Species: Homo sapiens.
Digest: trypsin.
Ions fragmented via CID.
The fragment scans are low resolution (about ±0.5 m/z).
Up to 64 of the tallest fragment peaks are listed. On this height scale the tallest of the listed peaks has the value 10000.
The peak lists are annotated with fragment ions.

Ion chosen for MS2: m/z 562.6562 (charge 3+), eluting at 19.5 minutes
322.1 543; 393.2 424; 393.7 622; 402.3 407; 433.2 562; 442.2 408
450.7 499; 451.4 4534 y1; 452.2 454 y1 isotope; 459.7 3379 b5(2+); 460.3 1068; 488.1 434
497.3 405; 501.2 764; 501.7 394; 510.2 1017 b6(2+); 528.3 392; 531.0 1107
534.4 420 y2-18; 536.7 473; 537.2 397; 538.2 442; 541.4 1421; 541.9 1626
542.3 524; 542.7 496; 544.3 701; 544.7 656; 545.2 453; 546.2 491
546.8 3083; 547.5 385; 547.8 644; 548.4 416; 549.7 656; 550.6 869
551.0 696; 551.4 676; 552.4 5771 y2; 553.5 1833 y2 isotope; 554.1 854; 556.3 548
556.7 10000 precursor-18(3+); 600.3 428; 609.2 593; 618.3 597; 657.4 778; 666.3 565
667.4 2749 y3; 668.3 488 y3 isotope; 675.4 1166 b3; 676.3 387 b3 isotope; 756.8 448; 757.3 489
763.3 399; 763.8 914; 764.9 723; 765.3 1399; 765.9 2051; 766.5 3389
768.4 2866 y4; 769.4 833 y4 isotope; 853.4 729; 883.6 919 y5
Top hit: (+304.21)-KIEQDTDTK(+304.21) (confidence 65%); else K(+304.21)IEQDTDTK(+304.21) (confidence 30%)
The doubt is over which residue is modified.